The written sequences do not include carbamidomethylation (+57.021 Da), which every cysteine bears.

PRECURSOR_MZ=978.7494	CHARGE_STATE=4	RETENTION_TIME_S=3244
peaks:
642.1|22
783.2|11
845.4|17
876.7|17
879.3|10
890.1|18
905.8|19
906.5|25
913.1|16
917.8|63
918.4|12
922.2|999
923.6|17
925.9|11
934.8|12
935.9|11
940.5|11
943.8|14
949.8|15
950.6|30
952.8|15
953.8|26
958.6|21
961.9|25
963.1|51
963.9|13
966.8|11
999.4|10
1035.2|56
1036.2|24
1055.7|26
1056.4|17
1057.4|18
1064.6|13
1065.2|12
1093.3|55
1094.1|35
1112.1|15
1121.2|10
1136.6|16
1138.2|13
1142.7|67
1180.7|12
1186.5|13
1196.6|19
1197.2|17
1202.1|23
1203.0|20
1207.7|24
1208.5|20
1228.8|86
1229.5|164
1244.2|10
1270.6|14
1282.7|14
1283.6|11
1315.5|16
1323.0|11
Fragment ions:
m/z 642.1: y11(2+)
m/z 906.5: b8
m/z 1055.7: y18(2+)
m/z 1093.3: y28(3+)
m/z 1228.8: y31(3+)
Peptide: INPYM[+15.9949]SSPCHIEMILTEKEQIVPKPEEEVAQKK
Confidence in the match: 0.50
Close rivals: INPYMSSPCHIEM[+15.9949]ILTEKEQIVPKPEEEVAQKK (0.35)
The site of the modification is ambiguous.
Protein: Large ribosomal subunit protein uL22 (RPL17, P18621) | Position in protein: 136-168 | Neutral mass: 3910.968 Da

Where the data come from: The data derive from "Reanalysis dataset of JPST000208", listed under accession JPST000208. Source organism: Homo sapiens. Conditions of this sample: material: cultured cells; health: colorectal cancer; mixed cell lines: SW480 (non-metastatic) and SW620 (metastatic). Peptides were generated by digestion with trypsin. Note that the instrument was LTQ Orbitrap Velos. Fragment tolerance: 0.5 m/z.